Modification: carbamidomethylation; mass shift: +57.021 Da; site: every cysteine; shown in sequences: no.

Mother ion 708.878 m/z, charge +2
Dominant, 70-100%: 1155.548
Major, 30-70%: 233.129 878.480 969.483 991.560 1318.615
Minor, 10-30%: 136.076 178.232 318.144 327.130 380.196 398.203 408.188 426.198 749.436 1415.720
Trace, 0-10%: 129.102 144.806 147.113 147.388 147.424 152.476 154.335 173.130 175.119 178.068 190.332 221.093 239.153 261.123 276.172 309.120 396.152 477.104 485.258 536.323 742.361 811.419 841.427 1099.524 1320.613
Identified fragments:
mz,ion
147.11,y1+
536.32,y4+
749.44,y6+
878.48,y7+
991.56,y8+
327.13,b3+
426.20,b4+
129.10,y1-H2O+
309.12,b3-H2O+
408.19,b4-H2O+
398.20,a4+
Matches:
* [Gln->pyro-Glu]-QNTVIENVNFKK (0.99)
Modifications: cyclisation to pyroglutamate on the N-terminus; Calculated monoisotopic mass: 1415.7409 Da; Bonds covered: 6 of 11; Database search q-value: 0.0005; Observed mass: 1415.741 Da

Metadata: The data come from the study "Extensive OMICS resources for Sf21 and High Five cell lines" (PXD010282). Organisms in this study: Spodoptera frugiperda and Trichoplusia ni. Conditions of this sample: strain: High Five; material: cells; extract: tryptic peptides, high pH reversed-phase prefractionated; method: MaxQuant Andromeda peak list, HCD FTMS. For digestion, trypsin was used. Processing: isotope clusters collapsed and converted to charge 1; other peaks left as measured.